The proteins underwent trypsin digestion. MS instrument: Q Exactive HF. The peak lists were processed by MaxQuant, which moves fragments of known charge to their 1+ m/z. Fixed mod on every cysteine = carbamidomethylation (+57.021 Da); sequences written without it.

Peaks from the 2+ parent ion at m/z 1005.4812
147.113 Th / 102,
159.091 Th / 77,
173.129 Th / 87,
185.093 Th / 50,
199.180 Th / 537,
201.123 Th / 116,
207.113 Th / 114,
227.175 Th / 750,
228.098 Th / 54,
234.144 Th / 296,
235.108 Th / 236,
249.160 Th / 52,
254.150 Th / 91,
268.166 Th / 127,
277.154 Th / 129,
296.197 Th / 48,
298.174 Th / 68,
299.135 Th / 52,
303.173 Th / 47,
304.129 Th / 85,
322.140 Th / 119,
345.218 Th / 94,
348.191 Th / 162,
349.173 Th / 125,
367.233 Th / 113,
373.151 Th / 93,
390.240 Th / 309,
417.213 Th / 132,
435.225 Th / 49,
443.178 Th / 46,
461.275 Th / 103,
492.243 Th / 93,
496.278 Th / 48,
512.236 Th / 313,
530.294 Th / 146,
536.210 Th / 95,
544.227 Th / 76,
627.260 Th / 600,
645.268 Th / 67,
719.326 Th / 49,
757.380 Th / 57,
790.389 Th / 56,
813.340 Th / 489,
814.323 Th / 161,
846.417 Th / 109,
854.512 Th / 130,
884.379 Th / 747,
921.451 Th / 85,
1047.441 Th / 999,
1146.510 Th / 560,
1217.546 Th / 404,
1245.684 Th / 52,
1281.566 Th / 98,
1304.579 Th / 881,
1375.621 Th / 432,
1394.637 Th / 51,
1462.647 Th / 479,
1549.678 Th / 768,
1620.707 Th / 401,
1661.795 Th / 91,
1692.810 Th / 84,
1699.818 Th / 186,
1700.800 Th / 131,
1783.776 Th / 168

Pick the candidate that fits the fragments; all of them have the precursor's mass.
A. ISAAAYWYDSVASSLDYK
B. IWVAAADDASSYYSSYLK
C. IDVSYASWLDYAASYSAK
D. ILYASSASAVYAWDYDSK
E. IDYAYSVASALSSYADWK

D (ILYASSASAVYAWDYDSK).

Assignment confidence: confident, 99%
Matched peaks:
m/z 1047.441: y8+
m/z 1304.579: y11+
m/z 1549.678: y14+
m/z 227.175: b2+
m/z 884.379: y7+
m/z 627.260: y5+
m/z 1146.510: y9+
m/z 199.180: a2+
m/z 813.340: y6+
m/z 1462.647: y13+
m/z 1375.621: y12+
m/z 1217.546: y10+
m/z 1620.707: y15+
m/z 512.236: y4+
m/z 390.240: b3+
m/z 234.144: y2+
m/z 235.108: int. YA
m/z 1783.776: y16+
m/z 348.191: int. LYA
m/z 530.294: b5-H2O+
m/z 277.154: int. LY
m/z 349.173: y3+
m/z 322.140: int. YAS
m/z 207.113: int. YA-CO
m/z 461.275: b4+
m/z 147.113: y1+
m/z 536.210: int. YAWD
m/z 373.151: int. AWD
m/z 1661.795: b15+
m/z 304.129: int. YAS-H2O
m/z 159.091: imm W
m/z 249.160: int. LY-CO
m/z 435.225: int. LYAS